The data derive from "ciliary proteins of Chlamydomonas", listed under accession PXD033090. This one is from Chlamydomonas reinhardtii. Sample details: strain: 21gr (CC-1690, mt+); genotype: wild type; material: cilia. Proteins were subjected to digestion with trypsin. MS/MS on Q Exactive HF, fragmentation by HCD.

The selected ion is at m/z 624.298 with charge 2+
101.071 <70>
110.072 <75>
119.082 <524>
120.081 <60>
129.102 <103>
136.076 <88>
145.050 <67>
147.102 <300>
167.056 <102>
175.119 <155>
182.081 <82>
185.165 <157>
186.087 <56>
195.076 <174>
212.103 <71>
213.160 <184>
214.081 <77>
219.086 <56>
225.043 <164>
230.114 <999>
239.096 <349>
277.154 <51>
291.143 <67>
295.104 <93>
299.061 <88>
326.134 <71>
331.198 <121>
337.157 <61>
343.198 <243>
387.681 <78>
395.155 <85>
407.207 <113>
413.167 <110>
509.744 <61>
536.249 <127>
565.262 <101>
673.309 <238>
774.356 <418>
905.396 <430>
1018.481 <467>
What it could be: {"TQLMTHEMTR": "very strong, 99%"}
Theoretical neutral mass: 1246.5798 Da
Backbone bonds with an ion: 7 of 9
Protein match: Uncharacterized protein (CHLRE_10g424000v5, A0A2K3D9D7)
Protein positions: 545-554
Measured neutral mass: 1246.581 Da
Order not fixed by the main ion series: T1-Q2, M8-T9
Fragment ions: 101.07 = immonium Q | 110.07 = immonium H | 175.12 = y1 | 212.10 = b2-H2O | 230.11 = b2 | 337.16 = y5^2 | 343.20 = b3 | 387.68 = y6^2 | 407.21 = y3 | 509.74 = y8^2 | 536.25 = y4 | 565.26 = y9-NH3^2 | 673.31 = y5 | 774.36 = y6 | 905.40 = y7 | 1018.48 = y8